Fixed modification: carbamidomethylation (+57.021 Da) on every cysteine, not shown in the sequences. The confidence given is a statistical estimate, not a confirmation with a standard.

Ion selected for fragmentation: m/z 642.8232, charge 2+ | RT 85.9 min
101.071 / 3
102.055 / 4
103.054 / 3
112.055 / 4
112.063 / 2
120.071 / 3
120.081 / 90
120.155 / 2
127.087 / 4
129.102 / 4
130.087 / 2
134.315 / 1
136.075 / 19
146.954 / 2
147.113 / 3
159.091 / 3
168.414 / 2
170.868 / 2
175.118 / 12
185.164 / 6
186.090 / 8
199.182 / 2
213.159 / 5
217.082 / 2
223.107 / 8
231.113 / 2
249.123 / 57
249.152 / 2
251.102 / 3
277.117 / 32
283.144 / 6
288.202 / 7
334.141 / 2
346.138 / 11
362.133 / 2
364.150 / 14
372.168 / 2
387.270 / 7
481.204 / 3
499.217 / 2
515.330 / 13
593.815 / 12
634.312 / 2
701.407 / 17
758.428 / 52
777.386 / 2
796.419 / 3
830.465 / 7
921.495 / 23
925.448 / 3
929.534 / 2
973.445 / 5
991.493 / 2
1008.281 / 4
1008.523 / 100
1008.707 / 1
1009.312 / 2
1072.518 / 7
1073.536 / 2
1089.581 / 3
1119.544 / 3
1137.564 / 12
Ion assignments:
* 1008.523 = y8
* 120.081 = Imm-F
* 249.123 = a2
* 758.428 = y6
* 277.117 = b2
* 921.495 = y7
* 136.075 = Imm-Y
* 701.407 = y5
* 364.150 = b3
* 515.330 = y4
* 1137.564 = y9
* 175.118 = y1
* 346.138 = b3-H2O
* 223.107 = internal SY-CO
* 288.202 = y2
* 387.270 = y3
* 185.164 = internal VI-CO
* 213.159 = internal VI
* 102.055 = Imm-E
* 1119.544 = y9-H2O
* 251.102 = internal SY
* 101.071 = Imm-Q
* 159.091 = Imm-W
* 217.082 = internal ES
* 991.493 = y8-NH3
* 372.168 = internal GWQ
* 634.312 = precursor-NH3²⁺
Top candidate: FESYGWQVIR (confidence 0.99)
Modifications: none | Precursor error: +1.5 ppm | Matched intensity: 81% | Cleavages seen: 9 of 9 | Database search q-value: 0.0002 | Protein: Transketolase (tkt, A0A9E4N6I2) | Protein positions: 205-214 | Observed mass: 1283.632 Da | Residues the ladder does not order: none

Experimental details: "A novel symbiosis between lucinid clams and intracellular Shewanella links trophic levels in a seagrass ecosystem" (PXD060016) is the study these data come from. Conditions of this sample: organism: Loripes orbiculatus with symbionts (Candidatus Thiodiazotropha taylori, Shewanella sp.); material: gill tissue; setting: intertidal seagrass sediment. Enzyme used for proteolysis: trypsin. Acquired on Q Exactive HF with HCD.